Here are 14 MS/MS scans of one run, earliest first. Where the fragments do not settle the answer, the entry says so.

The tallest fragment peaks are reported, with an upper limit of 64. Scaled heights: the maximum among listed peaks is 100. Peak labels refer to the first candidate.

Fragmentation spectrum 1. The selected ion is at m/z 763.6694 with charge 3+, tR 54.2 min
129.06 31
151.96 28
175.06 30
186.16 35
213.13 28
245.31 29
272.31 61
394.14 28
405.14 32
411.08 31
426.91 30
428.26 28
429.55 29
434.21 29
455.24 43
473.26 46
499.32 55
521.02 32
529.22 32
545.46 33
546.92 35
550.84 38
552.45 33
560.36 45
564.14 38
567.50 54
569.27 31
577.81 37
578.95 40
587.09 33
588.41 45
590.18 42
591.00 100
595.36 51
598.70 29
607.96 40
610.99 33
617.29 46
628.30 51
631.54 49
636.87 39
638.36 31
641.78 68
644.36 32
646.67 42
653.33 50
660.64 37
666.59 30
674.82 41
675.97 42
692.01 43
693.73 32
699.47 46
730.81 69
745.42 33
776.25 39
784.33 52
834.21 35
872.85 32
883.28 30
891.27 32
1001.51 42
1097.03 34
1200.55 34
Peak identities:
m/z 129.06: b2
m/z 175.06: y1
m/z 186.16: b3
m/z 272.31: y2
m/z 428.26: b5
m/z 499.32: y4
m/z 628.30: y5
m/z 730.81: parent-H3PO4^3
m/z 776.25: b8
m/z 784.33: y7-H3PO4
Possible identities: {"AGGNQPHNNTEGTQSS(ph)ENLPR as its M+1 isotope": "50%", "AGGNQPHNNTEGTQS(ph)SENLPR as its M+1 isotope": "40%", "AGGNQPHNNTEGT(ph)QSSENLPR as its M+1 isotope": "5%"}
These differ only in where the modification sits.

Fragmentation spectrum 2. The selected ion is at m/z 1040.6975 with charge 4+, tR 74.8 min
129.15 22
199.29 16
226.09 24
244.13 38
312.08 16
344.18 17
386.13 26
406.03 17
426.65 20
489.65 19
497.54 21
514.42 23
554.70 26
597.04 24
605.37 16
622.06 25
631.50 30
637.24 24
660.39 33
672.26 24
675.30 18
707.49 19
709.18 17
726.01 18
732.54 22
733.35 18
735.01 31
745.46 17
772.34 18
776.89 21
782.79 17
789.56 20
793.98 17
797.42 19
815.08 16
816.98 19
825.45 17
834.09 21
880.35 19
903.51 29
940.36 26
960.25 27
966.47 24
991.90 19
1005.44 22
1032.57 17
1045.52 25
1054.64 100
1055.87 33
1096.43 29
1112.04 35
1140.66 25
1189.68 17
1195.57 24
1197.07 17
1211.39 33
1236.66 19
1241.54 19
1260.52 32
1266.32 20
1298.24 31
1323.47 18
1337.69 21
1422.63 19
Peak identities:
m/z 129.15: y1-H2O
m/z 226.09: y2-H2O
m/z 244.13: y2
m/z 386.13: b5-NH3 or b9^2
m/z 554.70: b12^2
m/z 660.39: b20^3
m/z 940.36: b19^2
m/z 1045.52: b21-H2O^2
m/z 1054.64: b21^2
m/z 1140.66: y20^2
m/z 1211.39: b24^2
m/z 1236.66: b13
m/z 1241.54: y10
m/z 1298.24: y23^2
m/z 1337.69: b14
Possible identities: {"GNGSSSHGSAHEQTPESNDVEIEATAPIDDNT(ph)DDDNKPK as its M+1 isotope": "70%", "GNGSSSHGSAHEQTPESNDVEIEAT(ph)APIDDNTDDDNKPK as its M+1 isotope": "10%"}
These differ only in where the modification sits.

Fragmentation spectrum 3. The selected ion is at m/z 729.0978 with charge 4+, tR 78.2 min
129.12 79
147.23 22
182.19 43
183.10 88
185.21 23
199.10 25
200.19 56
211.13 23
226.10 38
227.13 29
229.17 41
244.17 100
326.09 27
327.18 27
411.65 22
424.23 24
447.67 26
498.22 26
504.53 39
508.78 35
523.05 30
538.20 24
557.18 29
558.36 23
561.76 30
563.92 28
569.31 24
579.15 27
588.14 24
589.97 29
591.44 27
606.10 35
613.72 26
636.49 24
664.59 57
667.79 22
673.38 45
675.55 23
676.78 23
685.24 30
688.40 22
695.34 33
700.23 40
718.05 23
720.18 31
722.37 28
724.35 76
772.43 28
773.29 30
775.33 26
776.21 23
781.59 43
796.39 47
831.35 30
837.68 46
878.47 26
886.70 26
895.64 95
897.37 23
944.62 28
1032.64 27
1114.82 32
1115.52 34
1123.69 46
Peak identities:
m/z 129.12: y1-H2O
m/z 147.23: y1
m/z 200.19: a2
m/z 211.13: b2-NH3
m/z 226.10: y2-H2O
m/z 244.17: y2
m/z 569.31: b6-H2O or y5-H2O
m/z 667.79: y17^3
m/z 685.24: b13^2
m/z 688.40: y6
m/z 722.37: y12^2
m/z 724.35: parent-H2O^4
m/z 773.29: y13^2
m/z 775.33: y7
m/z 781.59: y14-H3PO4^2
m/z 944.62: y16^2
m/z 1032.64: y9
Possible identities: {"QVGSSKPEVIDLDTES(ph)DQESTNKTPK as its M+1 isotope": "75%", "QVGSSKPEVIDLDTESDQESTNKT(ph)PK as its M+1 isotope": "5%", "QVGSSKPEVIDLDTESDQES(ph)TNKTPK as its M+1 isotope": "5%"}
These differ only in where the modification sits.

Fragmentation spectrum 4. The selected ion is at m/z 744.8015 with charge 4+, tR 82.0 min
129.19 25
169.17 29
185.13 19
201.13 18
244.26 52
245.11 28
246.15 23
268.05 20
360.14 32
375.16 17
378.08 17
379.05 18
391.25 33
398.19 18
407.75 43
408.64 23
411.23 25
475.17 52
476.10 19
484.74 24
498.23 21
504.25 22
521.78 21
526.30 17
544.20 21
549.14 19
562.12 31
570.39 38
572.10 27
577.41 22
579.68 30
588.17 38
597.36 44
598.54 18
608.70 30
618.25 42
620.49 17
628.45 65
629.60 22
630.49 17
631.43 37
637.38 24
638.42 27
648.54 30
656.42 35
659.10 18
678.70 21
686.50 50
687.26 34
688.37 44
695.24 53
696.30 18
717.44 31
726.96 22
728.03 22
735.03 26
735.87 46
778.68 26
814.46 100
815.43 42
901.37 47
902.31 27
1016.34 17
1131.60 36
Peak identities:
m/z 375.16: y3
m/z 378.08: b3-H2O
m/z 407.75: y7^2
m/z 504.25: y4
m/z 579.68: b10^2
m/z 618.25: y5
m/z 637.38: b11^2
m/z 688.37: y12^2
m/z 695.24: b13-H3PO4^2
m/z 717.44: y6
m/z 814.46: y7
m/z 815.43: y7+i
m/z 901.37: y8
m/z 902.31: y8+i
m/z 1016.34: y9
m/z 1131.60: y10
Possible identities: {"ES(ph)VHNHSDGDDVDIPM(ox)DDSPVNEEAR as its M+1 isotope": "60%", "ESVHNHS(ph)DGDDVDIPM(ox)DDSPVNEEAR as its M+1 isotope": "35%"}
These differ only in where the modification sits.

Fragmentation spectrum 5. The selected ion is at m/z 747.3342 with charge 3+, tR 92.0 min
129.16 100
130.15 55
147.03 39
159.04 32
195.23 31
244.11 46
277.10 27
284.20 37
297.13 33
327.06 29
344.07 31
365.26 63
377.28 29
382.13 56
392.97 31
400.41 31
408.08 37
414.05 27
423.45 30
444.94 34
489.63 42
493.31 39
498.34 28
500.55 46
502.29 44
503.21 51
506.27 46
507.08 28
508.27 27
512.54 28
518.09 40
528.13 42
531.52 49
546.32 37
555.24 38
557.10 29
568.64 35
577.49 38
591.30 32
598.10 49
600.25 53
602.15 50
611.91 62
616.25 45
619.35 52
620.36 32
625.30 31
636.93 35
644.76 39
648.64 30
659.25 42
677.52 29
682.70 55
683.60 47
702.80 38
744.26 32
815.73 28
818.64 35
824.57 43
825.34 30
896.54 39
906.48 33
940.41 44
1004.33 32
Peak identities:
m/z 147.03: y1
m/z 244.11: y2
m/z 377.28: b3
m/z 498.34: y4
m/z 506.27: b4
m/z 619.35: b5
m/z 744.26: y6
m/z 1004.33: y8
Possible identities: {"TKFEIGESGGNDPYM(ox)VSS(ph)PK as its M+1 isotope": "65%", "TKFEIGESGGNDPYM(ox)VS(ph)SPK as its M+1 isotope": "30%"}
These differ only in where the modification sits.

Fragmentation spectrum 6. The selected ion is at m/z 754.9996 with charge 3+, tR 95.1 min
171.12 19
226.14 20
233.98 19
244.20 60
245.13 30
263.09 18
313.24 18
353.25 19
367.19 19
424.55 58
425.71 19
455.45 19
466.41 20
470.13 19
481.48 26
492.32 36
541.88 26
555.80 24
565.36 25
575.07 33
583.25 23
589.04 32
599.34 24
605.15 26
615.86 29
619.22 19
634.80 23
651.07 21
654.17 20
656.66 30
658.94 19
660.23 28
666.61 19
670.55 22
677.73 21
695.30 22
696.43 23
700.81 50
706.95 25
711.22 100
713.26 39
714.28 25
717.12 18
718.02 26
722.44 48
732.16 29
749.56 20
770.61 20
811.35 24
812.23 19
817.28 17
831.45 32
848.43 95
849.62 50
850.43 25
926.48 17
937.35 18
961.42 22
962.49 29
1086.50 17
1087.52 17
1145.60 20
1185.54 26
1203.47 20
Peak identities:
m/z 226.14: b2-H2O
m/z 244.20: b2
m/z 313.24: b3-H3PO4
m/z 466.41: y3
m/z 481.48: y7^2
m/z 565.36: b5
m/z 589.04: y9^2
m/z 658.94: b12-H3PO4^2
m/z 696.43: b6
m/z 711.22: y5
m/z 713.26: b7-H3PO4
m/z 722.44: parent-H3PO4^3
m/z 811.35: b7
m/z 848.43: y6
m/z 926.48: y15^2
m/z 961.42: y7
m/z 1086.50: b9
m/z 1203.47: b11-H3PO4
Possible identities: {"RSS(ph)GPMDFQNTIHNMQYR as its M+1 isotope": "55%", "RS(ph)SGPMDFQNTIHNMQYR as its M+1 isotope": "35%"}
These differ only in where the modification sits.

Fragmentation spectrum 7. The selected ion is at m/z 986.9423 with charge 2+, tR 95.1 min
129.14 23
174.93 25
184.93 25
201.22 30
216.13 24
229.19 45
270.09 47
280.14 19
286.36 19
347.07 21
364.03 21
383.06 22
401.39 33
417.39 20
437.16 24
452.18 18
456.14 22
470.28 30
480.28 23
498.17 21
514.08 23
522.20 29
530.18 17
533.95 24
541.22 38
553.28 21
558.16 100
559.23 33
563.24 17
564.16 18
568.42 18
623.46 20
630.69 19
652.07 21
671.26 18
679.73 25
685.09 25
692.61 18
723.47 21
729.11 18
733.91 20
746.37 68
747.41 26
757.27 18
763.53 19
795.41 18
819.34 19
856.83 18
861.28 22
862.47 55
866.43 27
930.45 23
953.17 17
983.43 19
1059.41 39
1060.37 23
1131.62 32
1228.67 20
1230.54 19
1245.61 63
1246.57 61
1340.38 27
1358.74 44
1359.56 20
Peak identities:
m/z 174.93: y1
m/z 201.22: a2
m/z 229.19: b2
m/z 347.07: y3
m/z 417.39: b4
m/z 498.17: b5-H2O
m/z 530.18: y10-H3PO4^2
m/z 541.22: y5-NH3
m/z 558.16: y5
m/z 559.23: y5+i
m/z 746.37: y7
m/z 747.41: y7+i
m/z 861.28: y8
m/z 930.45: y9-H3PO4
m/z 1059.41: y10-H3PO4
m/z 1060.37: y10-H3PO4+i
m/z 1228.67: y11
m/z 1245.61: y12-H3PO4
m/z 1246.57: y12-H3PO4+i
m/z 1358.74: y13-H3PO4
m/z 1359.56: y13-H3PO4+i
Possible identities: {"IDTSVIDAES(ph)DSTPNTAR as its M+1 isotope": "85%"}
Molecular formula: C76H127N22O37P
Monoisotopic mass: 1970.8470 Da

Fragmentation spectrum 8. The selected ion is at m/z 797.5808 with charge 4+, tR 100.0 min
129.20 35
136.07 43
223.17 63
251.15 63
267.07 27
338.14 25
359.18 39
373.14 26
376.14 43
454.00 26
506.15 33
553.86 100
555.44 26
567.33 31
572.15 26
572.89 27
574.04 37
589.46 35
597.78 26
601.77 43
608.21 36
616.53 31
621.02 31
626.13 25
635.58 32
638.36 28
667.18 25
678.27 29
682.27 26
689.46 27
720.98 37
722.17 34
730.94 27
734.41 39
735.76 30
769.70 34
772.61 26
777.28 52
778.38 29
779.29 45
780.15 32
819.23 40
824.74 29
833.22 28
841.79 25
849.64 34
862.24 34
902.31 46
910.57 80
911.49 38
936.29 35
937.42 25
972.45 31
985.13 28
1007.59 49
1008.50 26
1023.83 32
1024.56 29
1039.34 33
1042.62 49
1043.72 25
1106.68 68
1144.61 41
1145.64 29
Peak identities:
m/z 129.20: y1-H2O
m/z 223.17: a2
m/z 251.15: b2
m/z 338.14: b3
m/z 376.14: y3
m/z 567.33: b5
m/z 572.89: y10^2
m/z 589.46: y5
m/z 682.27: b6
m/z 824.74: b14^2
m/z 841.79: y15-H3PO4^2 or y22-H3PO4^3
m/z 849.64: y7
m/z 910.57: b8
m/z 911.49: b8+i
m/z 936.29: y8
m/z 937.42: y8+i
m/z 1007.59: y9
m/z 1008.50: y9+i
m/z 1039.34: b9
m/z 1144.61: y10
m/z 1145.64: y10+i
Possible identities: {"HISNDDDIENS(ph)SQLS(ph)NIHASMENVNDK as its M+1 isotope": "50%", "HISNDDDIENSS(ph)QLS(ph)NIHASMENVNDK as its M+1 isotope": "45%"}
These differ only in where the modification sits.

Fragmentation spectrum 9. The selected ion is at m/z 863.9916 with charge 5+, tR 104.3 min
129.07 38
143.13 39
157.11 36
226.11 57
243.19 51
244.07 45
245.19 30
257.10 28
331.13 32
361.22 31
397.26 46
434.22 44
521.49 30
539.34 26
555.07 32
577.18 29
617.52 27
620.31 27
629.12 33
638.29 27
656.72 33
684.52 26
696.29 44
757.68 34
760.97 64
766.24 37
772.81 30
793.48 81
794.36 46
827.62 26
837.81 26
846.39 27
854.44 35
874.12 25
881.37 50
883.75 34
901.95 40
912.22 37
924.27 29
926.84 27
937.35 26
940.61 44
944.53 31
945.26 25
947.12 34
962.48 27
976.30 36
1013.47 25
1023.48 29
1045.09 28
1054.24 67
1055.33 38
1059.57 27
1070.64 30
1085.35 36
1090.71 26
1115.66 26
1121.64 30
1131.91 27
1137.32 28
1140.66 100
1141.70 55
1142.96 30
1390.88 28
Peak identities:
m/z 129.07: y1-H2O
m/z 397.26: y7^2
m/z 434.22: y4
m/z 696.29: y6
m/z 793.48: y7
m/z 794.36: y7+i
m/z 937.35: b8-H2O
m/z 940.61: y8
m/z 944.53: y25^3
m/z 1045.09: y19-H2O^2
m/z 1054.24: y19^2
m/z 1059.57: b28^3
m/z 1070.64: b9
m/z 1140.66: y10
m/z 1141.70: y10+i
m/z 1390.88: y12
Possible identities: {"STNQS(ph)NENDQSSLSQHNEKPGSAQFEHIAEFPFDSTVK as its M+1 isotope": "25%", "S(ph)TNQSNENDQSSLSQHNEKPGSAQFEHIAEFPFDSTVK as its M+1 isotope": "15%", "ST(ph)NQSNENDQSSLSQHNEKPGSAQFEHIAEFPFDSTVK as its M+1 isotope": "15%", "STNQSNENDQS(ph)SLSQHNEKPGSAQFEHIAEFPFDSTVK as its M+1 isotope": "10%"}
These differ only in where the modification sits.

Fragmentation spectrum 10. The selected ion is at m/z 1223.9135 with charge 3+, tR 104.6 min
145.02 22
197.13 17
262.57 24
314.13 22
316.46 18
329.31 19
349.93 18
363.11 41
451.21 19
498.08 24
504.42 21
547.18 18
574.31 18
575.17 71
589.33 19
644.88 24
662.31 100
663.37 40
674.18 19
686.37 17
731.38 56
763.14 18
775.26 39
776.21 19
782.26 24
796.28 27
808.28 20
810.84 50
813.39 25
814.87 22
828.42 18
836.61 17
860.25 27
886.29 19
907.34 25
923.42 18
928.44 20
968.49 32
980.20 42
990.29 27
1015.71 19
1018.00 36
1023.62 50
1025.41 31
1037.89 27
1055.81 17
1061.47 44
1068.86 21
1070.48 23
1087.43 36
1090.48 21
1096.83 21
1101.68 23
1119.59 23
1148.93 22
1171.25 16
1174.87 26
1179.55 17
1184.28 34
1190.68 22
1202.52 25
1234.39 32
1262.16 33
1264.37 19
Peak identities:
m/z 363.11: y3
m/z 451.21: b4-H2O
m/z 575.17: y5
m/z 662.31: y6
m/z 663.37: y6+i
m/z 731.38: b6
m/z 775.26: y7
m/z 776.21: y7+i
m/z 886.29: y8-NH3
m/z 990.29: y9
m/z 1023.62: b19^2
m/z 1119.59: y10
m/z 1174.87: b22^2
m/z 1190.68: y22^2
m/z 1202.52: b11
m/z 1234.39: y23^2
Possible identities: {"NRTPFDGTSIISEGNESLQSTNSNESQISPDSTR as its M+1 isotope": "85%"}
Molecular formula: C148H238N46O63
Monoisotopic mass: 3667.6834 Da

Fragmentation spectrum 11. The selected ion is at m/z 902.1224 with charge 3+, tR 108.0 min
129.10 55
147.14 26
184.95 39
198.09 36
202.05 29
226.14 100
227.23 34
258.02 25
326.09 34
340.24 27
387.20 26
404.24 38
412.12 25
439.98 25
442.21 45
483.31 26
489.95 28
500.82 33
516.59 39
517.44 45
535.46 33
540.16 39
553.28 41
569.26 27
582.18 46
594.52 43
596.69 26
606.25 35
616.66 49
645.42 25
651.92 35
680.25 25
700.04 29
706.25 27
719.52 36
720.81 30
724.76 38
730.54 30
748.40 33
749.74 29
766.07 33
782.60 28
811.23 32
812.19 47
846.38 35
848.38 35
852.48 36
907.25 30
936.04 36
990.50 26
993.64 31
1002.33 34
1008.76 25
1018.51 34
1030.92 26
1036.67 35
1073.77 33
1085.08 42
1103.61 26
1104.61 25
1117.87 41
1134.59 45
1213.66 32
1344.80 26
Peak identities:
m/z 129.10: y1-H2O
m/z 147.14: y1
m/z 387.20: y3-NH3
m/z 404.24: y3
m/z 517.44: y4
m/z 616.66: b11^2 or y10^2
m/z 680.25: b12^2
m/z 846.38: y22^3
m/z 993.64: y17^2
m/z 1036.67: b10-H3PO4
m/z 1103.61: y9
m/z 1134.59: b10
m/z 1344.80: y11
Possible identities: {"S(ph)PTRVPEVSTPQLQDEQTLIQEK as its M+1 isotope": "55%", "SPT(ph)RVPEVSTPQLQDEQTLIQEK as its M+1 isotope": "15%", "SPTRVPEVS(ph)TPQLQDEQTLIQEK as its M+1 isotope": "10%", "SPTRVPEVST(ph)PQLQDEQTLIQEK as its M+1 isotope": "10%"}
These differ only in where the modification sits.

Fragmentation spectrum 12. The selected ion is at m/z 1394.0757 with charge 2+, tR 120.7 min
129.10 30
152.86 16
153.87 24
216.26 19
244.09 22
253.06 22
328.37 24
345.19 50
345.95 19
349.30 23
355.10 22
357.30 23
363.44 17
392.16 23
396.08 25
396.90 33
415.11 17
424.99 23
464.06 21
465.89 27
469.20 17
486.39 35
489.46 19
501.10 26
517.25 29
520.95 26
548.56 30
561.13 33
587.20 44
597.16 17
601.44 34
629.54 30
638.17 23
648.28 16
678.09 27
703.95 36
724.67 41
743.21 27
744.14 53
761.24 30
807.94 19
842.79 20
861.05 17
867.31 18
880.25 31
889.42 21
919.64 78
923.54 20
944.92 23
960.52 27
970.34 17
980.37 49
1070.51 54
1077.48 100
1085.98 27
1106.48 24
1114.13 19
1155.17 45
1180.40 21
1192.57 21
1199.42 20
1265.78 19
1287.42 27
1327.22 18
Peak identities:
m/z 216.26: a2
m/z 244.09: b2
m/z 345.19: y3
m/z 415.11: b4-NH3 or y4-NH3
m/z 501.10: b5-H2O
m/z 561.13: y5
m/z 743.21: b7-NH3
m/z 842.79: y14-H3PO4^2
m/z 889.42: b8
m/z 1070.51: y17^2
m/z 1077.48: y9
m/z 1192.57: y10
Possible identities: {"QDSTSKLEDFFS(ph)EDEEEEESGLR as its M+1 isotope": "55%", "QDS(ph)TSKLEDFFSEDEEEEESGLR as its M+1 isotope": "10%", "QDSTS(ph)KLEDFFSEDEEEEESGLR as its M+1 isotope": "10%", "QDST(ph)SKLEDFFSEDEEEEESGLR as its M+1 isotope": "5%"}
These differ only in where the modification sits.

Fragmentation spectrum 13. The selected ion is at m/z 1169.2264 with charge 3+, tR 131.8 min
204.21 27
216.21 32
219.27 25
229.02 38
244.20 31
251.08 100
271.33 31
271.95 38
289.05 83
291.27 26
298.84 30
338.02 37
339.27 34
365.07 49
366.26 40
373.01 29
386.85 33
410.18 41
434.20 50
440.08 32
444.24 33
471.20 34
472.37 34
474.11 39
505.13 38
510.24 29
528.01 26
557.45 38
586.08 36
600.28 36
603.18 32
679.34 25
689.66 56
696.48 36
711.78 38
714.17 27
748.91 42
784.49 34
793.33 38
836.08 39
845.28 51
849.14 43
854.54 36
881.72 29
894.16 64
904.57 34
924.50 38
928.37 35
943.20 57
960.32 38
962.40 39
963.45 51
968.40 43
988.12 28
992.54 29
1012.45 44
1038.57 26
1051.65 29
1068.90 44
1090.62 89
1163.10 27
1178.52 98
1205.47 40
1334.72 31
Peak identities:
m/z 251.08: b2
m/z 289.05: y2
m/z 365.07: b3
m/z 505.13: y4
m/z 793.33: b7-H2O
m/z 881.72: y16^2
m/z 960.32: b8-H2O
m/z 962.40: y8
m/z 1051.65: b19^2
m/z 1178.52: b11-H3PO4
Possible identities: {"LHNPVSYS(ph)PSNEPIQPSSSLLSQLTQDTDNR as its M+1 isotope": "35%", "LHNPVS(ph)YSPSNEPIQPSSSLLSQLTQDTDNR as its M+1 isotope": "15%", "LHNPVSYSPSNEPIQPSSSLLS(ph)QLTQDTDNR as its M+1 isotope": "15%", "LHNPVSYSPSNEPIQPSSS(ph)LLSQLTQDTDNR as its M+1 isotope": "10%"}
These differ only in where the modification sits.

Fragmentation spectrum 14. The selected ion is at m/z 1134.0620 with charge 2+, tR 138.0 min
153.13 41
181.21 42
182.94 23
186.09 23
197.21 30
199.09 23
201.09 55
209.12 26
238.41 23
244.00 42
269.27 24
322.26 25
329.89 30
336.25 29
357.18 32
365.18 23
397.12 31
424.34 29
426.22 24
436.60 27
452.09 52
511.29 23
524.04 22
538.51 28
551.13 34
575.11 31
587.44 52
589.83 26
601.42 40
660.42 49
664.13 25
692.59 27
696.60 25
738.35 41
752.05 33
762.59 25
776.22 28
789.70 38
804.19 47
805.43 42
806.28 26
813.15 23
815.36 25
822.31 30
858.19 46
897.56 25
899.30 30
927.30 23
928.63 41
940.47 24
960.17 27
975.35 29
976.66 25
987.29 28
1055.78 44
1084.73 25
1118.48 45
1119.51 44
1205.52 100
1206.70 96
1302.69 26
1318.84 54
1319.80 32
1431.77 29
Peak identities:
m/z 182.94: b2-H2O
m/z 201.09: b2
m/z 357.18: y3-H2O
m/z 397.12: b4-H3PO4
m/z 1084.73: parent-H3PO4^2
m/z 1118.48: y10
m/z 1205.52: y11
m/z 1206.70: y11+i
m/z 1431.77: y13
Possible identities: {"LSIT(ph)PQDIISSNIGENELSR as its M+1 isotope": "80%"}

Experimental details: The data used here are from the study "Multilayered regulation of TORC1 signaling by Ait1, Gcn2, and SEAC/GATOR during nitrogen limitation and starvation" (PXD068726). The specimen is from Saccharomyces cerevisiae. The protein sample was treated with trypsin for digestion. The measurements were made on Orbitrap Fusion Lumos. The fragment scans are low resolution (about ±0.5 m/z).